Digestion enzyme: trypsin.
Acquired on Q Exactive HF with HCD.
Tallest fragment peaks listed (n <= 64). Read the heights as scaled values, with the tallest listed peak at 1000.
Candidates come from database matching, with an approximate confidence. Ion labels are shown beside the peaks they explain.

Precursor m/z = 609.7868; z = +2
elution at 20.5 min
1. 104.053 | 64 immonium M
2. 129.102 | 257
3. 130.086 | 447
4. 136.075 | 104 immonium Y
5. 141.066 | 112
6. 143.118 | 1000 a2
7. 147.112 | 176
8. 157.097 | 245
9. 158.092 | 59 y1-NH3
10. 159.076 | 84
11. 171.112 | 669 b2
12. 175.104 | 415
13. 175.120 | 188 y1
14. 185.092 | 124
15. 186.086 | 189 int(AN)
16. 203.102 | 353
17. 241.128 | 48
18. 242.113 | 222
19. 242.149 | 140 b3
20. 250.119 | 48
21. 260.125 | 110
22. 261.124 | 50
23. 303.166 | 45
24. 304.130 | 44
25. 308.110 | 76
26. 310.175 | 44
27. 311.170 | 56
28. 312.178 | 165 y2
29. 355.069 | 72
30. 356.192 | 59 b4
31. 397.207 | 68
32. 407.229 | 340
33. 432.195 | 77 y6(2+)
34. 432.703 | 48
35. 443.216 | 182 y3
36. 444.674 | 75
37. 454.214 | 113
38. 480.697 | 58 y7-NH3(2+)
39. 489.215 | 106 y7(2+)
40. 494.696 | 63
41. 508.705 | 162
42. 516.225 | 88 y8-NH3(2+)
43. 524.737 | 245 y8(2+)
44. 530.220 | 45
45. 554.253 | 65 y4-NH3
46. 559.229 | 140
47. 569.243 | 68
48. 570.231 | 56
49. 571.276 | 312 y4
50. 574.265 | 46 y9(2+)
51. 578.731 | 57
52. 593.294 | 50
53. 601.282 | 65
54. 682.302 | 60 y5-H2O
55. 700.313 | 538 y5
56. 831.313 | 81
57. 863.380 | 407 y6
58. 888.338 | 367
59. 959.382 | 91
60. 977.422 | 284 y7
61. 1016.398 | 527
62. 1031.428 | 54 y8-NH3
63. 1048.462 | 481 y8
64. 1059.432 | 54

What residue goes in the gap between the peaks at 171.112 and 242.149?
It works out to 71.037, which fits alanine (A) (residue mass 71.037).

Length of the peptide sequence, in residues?
10 residues.

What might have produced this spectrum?
AVANYEQMHR (confidence 0.99)

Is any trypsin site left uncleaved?
It has none.

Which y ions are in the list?
y1, y2, y3, y4, y5, y6, y7, y8 and y9.